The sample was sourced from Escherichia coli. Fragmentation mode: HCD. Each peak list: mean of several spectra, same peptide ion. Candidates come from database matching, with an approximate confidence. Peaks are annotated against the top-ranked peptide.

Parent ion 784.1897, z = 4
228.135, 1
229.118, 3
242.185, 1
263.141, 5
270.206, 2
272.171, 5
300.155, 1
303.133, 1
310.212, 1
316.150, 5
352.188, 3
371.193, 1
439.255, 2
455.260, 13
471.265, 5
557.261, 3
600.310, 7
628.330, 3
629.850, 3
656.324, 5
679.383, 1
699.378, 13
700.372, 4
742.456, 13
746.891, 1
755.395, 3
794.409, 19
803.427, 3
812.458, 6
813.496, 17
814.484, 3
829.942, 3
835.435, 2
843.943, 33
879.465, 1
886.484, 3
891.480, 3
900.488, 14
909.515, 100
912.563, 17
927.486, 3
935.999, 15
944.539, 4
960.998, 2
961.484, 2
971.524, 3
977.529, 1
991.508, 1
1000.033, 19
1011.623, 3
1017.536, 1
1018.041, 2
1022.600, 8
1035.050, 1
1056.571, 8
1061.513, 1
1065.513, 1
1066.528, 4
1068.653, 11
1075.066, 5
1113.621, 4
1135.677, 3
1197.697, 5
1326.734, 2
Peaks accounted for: {"272.171": "y(2)", "471.265": "y(4)", "600.310": "y(5)", "699.378": "y(6)", "812.458": "y(7)", "909.515": "y(8)", "455.260": "y(8) 2+", "1022.600": "y(9)", "1135.677": "y(10)", "242.185": "b(2)", "629.850": "b(11) 2+", "679.383": "b(12) 2+", "794.409": "b(14) 2+", "843.943": "b(15) 2+", "900.488": "b(16) 2+", "935.999": "b(17) 2+", "1000.033": "b(18) 2+", "1056.571": "b(19) 2+", "835.435": "b(15)-NH3 2+", "927.486": "b(17)-NH3 2+", "991.508": "b(18)-NH3 2+", "229.118": "int(VE)", "300.155": "int(VEA)", "310.212": "int(PLV)", "439.255": "int(PLVE)", "700.372": "y(6) 13C"}
ID: IKQPH(+57.02)VAIQADVDDVLAQLIPLVEAQPR
Est. probability: 80%
Runners-up: (+57.02)-IKQPHVAIQADVDDVLAQLIPLVEAQPR, probability 10%